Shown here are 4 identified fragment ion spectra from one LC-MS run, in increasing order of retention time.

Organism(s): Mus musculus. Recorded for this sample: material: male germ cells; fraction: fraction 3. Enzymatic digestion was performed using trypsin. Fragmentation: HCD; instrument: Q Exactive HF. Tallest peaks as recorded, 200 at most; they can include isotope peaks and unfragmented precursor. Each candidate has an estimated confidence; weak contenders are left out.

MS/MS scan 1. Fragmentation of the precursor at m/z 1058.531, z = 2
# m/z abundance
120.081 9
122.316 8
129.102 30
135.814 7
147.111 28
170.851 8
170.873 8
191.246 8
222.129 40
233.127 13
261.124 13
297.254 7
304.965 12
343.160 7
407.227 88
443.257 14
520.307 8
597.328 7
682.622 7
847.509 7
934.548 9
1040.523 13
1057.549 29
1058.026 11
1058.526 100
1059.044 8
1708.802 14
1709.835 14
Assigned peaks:
y1 +K	147.111
y3 +PY	407.227
y4 +L	520.307
b4	443.257
b6 +PG	597.328
b16	1708.802
y1-H2O	129.102
p^2+	1058.026
F immonium	120.081
p^2+ isotope	1058.526
Candidate peptides:
1. KKGEPGPPDC[Carbamidomethyl]DGPLFLPYK as its M+1 isotope [0.90]
Modified residues: carbamidomethylation on C10

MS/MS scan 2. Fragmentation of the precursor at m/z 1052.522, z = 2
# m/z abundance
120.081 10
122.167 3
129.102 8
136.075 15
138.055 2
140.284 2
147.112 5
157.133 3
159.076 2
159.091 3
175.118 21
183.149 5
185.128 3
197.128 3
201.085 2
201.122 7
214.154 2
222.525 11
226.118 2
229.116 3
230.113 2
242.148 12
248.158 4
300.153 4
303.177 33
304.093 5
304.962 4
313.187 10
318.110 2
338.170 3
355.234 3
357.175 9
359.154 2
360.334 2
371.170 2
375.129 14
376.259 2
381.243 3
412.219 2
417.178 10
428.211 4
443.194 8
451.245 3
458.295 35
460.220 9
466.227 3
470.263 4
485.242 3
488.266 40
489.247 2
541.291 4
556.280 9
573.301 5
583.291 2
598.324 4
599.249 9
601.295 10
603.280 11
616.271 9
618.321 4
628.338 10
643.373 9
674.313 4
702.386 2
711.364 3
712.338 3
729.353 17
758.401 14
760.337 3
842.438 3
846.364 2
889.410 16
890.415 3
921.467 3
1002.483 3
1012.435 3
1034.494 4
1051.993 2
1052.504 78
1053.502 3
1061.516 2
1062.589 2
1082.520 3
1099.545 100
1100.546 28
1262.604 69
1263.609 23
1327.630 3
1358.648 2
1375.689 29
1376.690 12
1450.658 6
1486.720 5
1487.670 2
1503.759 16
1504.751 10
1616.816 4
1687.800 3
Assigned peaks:
y1 +R	175.118
y2 +Q	303.177
y4 +AN[Deamidated]	489.247
y5 +N	603.280
y6 +A	674.313
y8 +SQ	889.410
y9 +I	1002.483
y10 +P	1099.545
y11 +Y	1262.604
y12 +I	1375.689
y13 +Q	1503.759
y14 +L	1616.816
b4	417.178
b6 +AL	601.295
b7 +Q	729.353
b8 +I	842.438
y10-NH3	1082.520
y12-NH3	1358.648
y13-NH3	1486.720
b6-H2O	583.291
b7-NH3	712.338
a6	573.301
AL-CO internal	157.133
AL internal	185.128
IS internal	201.122
LQ-CO internal	214.154
LQ internal	242.148
DAL internal	300.153
GMD internal	304.093
ALQ internal	313.187
MDA internal	318.110
LQI internal	355.234
GMDA internal	375.129
DALQ internal	428.211
Y immonium	136.075
y8 isotope	890.415
y10 isotope	1100.546
y11 isotope	1263.609
y12 isotope	1376.690
y13 isotope	1504.751
Candidate peptides:
1. IGMDALQIYPISQANAN[Deamidated]QR [0.95]
2. IGMDALQIYPISQAN[Deamidated]ANQR [0.05]
Positional isomers that this scan does not fully resolve.
Modified residues: deamidation on N17

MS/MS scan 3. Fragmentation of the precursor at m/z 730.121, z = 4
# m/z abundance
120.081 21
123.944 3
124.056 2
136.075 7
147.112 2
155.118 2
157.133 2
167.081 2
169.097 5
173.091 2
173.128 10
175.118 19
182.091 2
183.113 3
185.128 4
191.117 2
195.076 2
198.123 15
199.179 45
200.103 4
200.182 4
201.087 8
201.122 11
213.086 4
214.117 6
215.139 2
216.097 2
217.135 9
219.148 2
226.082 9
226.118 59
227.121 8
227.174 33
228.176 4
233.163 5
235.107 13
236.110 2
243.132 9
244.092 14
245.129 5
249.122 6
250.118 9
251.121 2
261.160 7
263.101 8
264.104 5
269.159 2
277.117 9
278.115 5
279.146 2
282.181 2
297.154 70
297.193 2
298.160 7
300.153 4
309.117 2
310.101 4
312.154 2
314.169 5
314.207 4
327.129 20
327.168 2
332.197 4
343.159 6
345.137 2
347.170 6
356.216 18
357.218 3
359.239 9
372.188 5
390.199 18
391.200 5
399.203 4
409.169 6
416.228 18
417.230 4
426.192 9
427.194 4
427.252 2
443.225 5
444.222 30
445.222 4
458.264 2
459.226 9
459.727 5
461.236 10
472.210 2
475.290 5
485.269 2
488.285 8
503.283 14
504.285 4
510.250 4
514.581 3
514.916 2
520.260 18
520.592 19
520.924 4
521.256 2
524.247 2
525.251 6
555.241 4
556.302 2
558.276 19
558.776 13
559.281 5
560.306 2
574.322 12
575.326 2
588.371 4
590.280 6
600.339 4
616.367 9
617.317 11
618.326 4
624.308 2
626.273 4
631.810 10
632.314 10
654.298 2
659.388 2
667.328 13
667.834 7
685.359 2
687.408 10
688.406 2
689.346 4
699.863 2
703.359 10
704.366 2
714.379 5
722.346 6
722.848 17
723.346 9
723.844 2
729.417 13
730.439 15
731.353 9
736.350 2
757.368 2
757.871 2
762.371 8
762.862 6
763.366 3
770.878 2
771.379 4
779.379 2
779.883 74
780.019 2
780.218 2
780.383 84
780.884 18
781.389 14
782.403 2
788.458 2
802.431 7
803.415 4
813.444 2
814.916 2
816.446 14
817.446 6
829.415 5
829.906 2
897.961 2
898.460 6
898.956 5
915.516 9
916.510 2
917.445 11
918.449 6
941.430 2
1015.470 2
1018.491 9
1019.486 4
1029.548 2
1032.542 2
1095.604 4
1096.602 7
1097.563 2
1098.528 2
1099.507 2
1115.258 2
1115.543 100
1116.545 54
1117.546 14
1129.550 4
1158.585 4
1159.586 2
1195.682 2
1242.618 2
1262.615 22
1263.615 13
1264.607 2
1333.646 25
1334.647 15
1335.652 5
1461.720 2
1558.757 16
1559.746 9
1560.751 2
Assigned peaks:
y1 +R	175.118
y3 +AL	359.239
y4 +E	488.285
y5 +E	617.317
y6 +Y	780.383
y7 +H	917.445
y7^2+	459.226
y8 +T	1018.491
y9 +P	1115.543
y9^2+	558.276
y10 +F	1262.615
y10^2+	631.810
y11 +A	1333.646
y11^2+	667.328
y13 +PQ	1558.757
y13^2+	779.883
y13^3+	520.260
y14^2+ +V	829.415
b2 +IL	227.174
b3 +E	356.216
b4 +F	503.283
b5 +L	616.367
b6 +A	687.408
b7 +E	816.446
b8 +V	915.516
b9 +N	1029.548
y6-H2O	762.371
y12-H2O^2+	722.346
y12-NH3^2+	722.848
y13-H2O^2+	770.878
b4-H2O	485.269
b11-NH3	1242.618
a2	199.179
a4	475.290
a5	588.371
LA-CO internal	157.133
AE-CO internal	173.091
TV-CO internal	173.128
TV-H2O internal	183.113
LA internal	185.128
PQ-CO internal	198.123
QA internal	200.103
AE internal	201.087
TV internal	201.122
VN internal	214.117
LE-CO internal	215.139
NE-CO internal	216.097
NE-H2O internal	226.082
PQ internal	226.118
FL-CO internal	233.163
LE internal	243.132
NE internal	244.092
FP internal	245.129
EF-CO internal	249.122
FL internal	261.160
EF internal	277.117
PQA internal	297.154
AEV internal	300.153
LAE internal	314.169
NET-H2O internal	327.129
FLA internal	332.197
EVN internal	343.159
NET internal	345.137
QAF internal	347.170
LEF-H2O internal	372.188
LEF internal	390.199
PQAF internal	444.222
EFLA internal	461.236
F immonium	120.081
Y immonium	136.075
a2 isotope	200.182
PQ internal isotope	227.121
b2 isotope	228.176
PQA internal isotope	298.160
b3 isotope	357.218
LEF internal isotope	391.200
PQAF internal isotope	445.222
y7^2+ isotope	459.727
b4 isotope	504.285
y13^3+ isotope	520.592
y13^3+ 2nd isotope	520.924
y13^3+ 3rd isotope	521.256
y9^2+ isotope	558.776
y9^2+ 2nd isotope	559.281
y10^2+ isotope	632.314
y11^2+ isotope	667.834
b6 isotope	688.406
y12-NH3^2+ isotope	723.346
y12-NH3^2+ 2nd isotope	723.844
y13-H2O^2+ isotope	771.379
y6 isotope	781.389
b7 isotope	817.446
y7 isotope	918.449
y8 isotope	1019.486
y9 isotope	1116.545
y9 2nd isotope	1117.546
y10 isotope	1263.615
y11 isotope	1334.647
y11 2nd isotope	1335.652
Candidate peptides:
1. ILEFLAEVNETVPQAFPTHYEEALR as its M+1 isotope [0.98]
Modified residues: none

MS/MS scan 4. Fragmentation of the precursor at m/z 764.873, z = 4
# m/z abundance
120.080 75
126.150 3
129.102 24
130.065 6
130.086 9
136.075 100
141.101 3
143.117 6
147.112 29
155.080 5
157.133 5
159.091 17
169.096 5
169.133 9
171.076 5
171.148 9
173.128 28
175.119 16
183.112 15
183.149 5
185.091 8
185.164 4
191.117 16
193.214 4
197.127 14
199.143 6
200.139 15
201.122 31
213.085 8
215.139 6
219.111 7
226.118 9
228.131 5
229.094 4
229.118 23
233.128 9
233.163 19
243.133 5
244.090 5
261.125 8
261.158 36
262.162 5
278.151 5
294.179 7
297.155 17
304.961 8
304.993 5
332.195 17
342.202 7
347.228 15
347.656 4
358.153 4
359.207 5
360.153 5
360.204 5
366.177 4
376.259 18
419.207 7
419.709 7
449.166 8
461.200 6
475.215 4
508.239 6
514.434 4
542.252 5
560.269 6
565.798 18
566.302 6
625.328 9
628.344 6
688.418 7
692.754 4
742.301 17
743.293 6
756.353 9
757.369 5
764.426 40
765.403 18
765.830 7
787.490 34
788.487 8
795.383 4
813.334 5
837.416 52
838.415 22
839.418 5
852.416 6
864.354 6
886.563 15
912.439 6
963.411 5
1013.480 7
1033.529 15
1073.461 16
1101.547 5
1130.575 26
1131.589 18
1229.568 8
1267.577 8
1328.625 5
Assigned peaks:
y1 +K	147.112
y2 +M	278.151
y5 +FTV	625.328
y7 +PD	837.416
y7^2+	419.207
y9 +PV	1033.529
y10 +P	1130.575
y10^2+	565.798
b2 +LF	261.158
b3 +A	332.195
b6 +PAQ	628.344
b10	1073.461
y1-H2O	129.102
y1-NH3	130.086
y2-NH3	261.125
y3-H2O	359.207
y15-H2O^2+	852.416
a2	233.163
PPV internal	294.179
PAQ internal	297.155
PDF internal	360.153
PDFT internal	461.200
PDFTV internal	560.269
F immonium	120.080
Y immonium	136.075
b2 isotope	262.162
y7^2+ isotope	419.709
y10^2+ isotope	566.302
y7 isotope	838.415
y7 2nd isotope	839.418
Candidate peptides:
1. LFAPAQSQDDPYLSIYDPPVPDFTVMK as its M+2 isotope [0.90]
Modified residues: none